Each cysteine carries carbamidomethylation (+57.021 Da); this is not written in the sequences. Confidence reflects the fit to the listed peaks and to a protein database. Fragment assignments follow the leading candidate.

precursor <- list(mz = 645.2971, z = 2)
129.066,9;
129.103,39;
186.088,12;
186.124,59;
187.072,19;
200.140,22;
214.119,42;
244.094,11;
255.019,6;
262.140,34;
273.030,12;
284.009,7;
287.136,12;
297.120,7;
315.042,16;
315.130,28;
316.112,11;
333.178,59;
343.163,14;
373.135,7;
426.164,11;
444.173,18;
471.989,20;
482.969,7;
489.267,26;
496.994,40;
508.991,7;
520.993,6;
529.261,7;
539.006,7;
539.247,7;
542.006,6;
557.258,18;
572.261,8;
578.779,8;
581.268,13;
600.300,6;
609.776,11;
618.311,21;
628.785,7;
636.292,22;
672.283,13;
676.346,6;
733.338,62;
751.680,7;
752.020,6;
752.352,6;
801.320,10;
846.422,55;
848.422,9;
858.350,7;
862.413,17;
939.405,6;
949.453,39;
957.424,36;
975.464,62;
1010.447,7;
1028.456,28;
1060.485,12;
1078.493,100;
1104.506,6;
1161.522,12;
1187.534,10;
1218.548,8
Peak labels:
262.140: y2
333.178: y3
489.267: y5
618.311: y6
733.338: y7
846.422: y8
975.464: y9
1104.506: y10
1161.522: y11
581.268: y11^2
1218.548: y12
609.776: y12^2
129.066: b2
186.088: b3
315.130: b4
444.173: b5
557.258: b6
672.283: b7
801.320: b8
858.350: b9
957.424: b10
1028.456: b11
578.779: b12^2
600.300: y6-H2O
572.261: y11-H2O^2
297.120: b4-H2O
426.164: b5-H2O
539.247: b6-H2O
939.405: b10-H2O
1010.447: b11-H2O
287.136: a4
529.261: a6
636.292: precursor-H2O^2
187.072: internal-GE
200.140: internal-AK
244.094: internal-GGE
316.112: internal-GEE
373.135: internal-GGEE
Peptide candidates: {"AGGEELDEGVAKD": "99%"}
Calculated monoisotopic mass: 1288.5783 Da
Mass error: +1.1 ppm
Neutral mass: 1288.580 Da
Order not fixed by the main ion series: none

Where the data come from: The sample analysed here came from Homo sapiens. Fragmentation technique: HCD.